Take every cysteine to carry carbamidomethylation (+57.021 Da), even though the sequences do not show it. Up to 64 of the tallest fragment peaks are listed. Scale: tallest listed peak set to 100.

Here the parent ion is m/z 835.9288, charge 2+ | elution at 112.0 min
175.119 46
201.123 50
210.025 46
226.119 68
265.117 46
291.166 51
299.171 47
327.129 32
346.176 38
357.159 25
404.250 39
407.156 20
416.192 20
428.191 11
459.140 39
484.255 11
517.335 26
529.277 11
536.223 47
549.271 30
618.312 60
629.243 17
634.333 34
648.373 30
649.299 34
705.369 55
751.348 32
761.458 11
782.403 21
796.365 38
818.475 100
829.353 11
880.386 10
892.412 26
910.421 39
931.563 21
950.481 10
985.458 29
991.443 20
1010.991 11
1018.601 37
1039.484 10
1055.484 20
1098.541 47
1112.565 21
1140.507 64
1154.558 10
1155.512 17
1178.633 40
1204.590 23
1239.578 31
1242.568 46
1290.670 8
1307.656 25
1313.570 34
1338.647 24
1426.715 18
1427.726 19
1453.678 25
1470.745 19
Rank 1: VTYECSLGLMLLGSK
Estimated probability: 0.99
Chemical formula: C73H123N17O23S2; Calculated monoisotopic mass: 1669.8419 Da; Precursor error: +0.7 ppm; Share of listed intensity explained: 26%; Bond coverage: 11 of 14; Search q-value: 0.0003; Protein: C3/C5 convertase (LOC106569366, A0ABM3CUK0); Position in protein: 175-189; Organism: Salmo salar; Observed mass: 1669.843 Da; Order not fixed by the main ion series: V1-T2, G13-K15
Peak labels:
175.119 46 ?
201.123 50 b2+
210.025 46 ?
226.119 68 ?
265.117 46 ?
291.166 51 y3+
299.171 47 ?
327.129 32 ?
346.176 38 b3-H2O+
357.159 25 ?
404.250 39 y4+
407.156 20 ?
416.192 20 ?
428.191 11 ?
459.140 39 ?
484.255 11 ?
517.335 26 y5+
529.277 11 ?
536.223 47 ?
549.271 30 ?
618.312 60 ?
629.243 17 ?
634.333 34 ?
648.373 30 y6+
649.299 34 ?
705.369 55 ?
751.348 32 ?
761.458 11 y7+
782.403 21 ?
796.365 38 ?
818.475 100 y8+
829.353 11 ?
880.386 10 ?
892.412 26 ?
910.421 39 ?
931.563 21 y9+
950.481 10 ?
985.458 29 ?
991.443 20 ?
1010.991 11 ?
1018.601 37 y10+
1039.484 10 ?
1055.484 20 ?
1098.541 47 ?
1112.565 21 ?
1140.507 64 ?
1154.558 10 ?
1155.512 17 ?
1178.633 40 y11+
1204.590 23 ?
1239.578 31 ?
1242.568 46 ?
1290.670 8 ?
1307.656 25 y12+
1313.570 34 ?
1338.647 24 ?
1426.715 18 ?
1427.726 19 ?
1453.678 25 ?
1470.745 19 y13+
Probable co-eluting peptide: VDGITPDNLKDVVTENFLCSGGR, charge 3, m/z 836.08; its peaks: y1+ 175.119, y5+ 536.223, y8+ 910.421, y10+ 1140.507, y11+ 1239.578, y12+ 1338.647, y13+ 1453.678

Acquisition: The sample is from Salmo salar. Sample conditions: material: blood plasma. Proteins were proteolysed with trypsin. These spectra were measured on Q Exactive.